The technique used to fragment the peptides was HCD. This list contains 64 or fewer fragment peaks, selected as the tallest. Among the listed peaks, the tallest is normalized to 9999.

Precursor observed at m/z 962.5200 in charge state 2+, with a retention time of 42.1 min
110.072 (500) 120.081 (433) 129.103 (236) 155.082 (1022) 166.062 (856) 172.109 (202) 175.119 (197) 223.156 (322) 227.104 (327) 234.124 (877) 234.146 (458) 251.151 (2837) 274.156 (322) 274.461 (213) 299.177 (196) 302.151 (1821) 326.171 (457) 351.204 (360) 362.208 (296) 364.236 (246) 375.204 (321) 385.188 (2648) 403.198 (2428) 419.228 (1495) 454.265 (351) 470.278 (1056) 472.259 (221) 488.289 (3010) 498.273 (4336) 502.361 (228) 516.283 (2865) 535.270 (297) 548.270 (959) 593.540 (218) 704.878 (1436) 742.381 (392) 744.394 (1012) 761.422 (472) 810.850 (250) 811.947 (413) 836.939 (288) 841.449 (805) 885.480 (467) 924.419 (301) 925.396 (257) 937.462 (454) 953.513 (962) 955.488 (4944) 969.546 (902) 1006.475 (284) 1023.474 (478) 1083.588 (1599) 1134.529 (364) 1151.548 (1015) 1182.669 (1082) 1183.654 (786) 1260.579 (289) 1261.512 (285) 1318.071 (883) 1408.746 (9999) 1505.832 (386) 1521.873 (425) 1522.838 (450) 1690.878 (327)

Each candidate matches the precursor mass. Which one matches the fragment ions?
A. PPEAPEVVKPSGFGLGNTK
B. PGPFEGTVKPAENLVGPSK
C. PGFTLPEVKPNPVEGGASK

Answer C: PGFTLPEVKPNPVEGGASK. Matched fragment ions of the b and y series: 2 for A, 5 for B and 20 for C.

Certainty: 0.99
Assigned peaks: 234.146 (y2); 362.208 (y4); 419.228 (y5); 548.270 (y6); 744.394 (y8); 955.488 (y10); 1083.588 (y11); 1408.746 (y14); 704.878 (y14(2+)); 761.422 (y15(2+)); 811.947 (y16(2+)); 885.480 (y17(2+)); 155.082 (b2); 302.151 (b3); 403.198 (b4); 516.283 (b5); 742.381 (b7); 841.449 (b8); 969.546 (b9); 1690.878 (b17); 129.103 (y1-H2O); 385.188 (b4-H2O); 498.273 (b5-H2O); 836.939 (b17-H2O(2+)); 274.156 (a3); 375.204 (a4); 488.289 (a5); 953.513 (p-H2O(2+)); 227.104 (PE internal); 326.171 (PEV internal); 454.265 (PEVK internal); 120.081 (immonium F)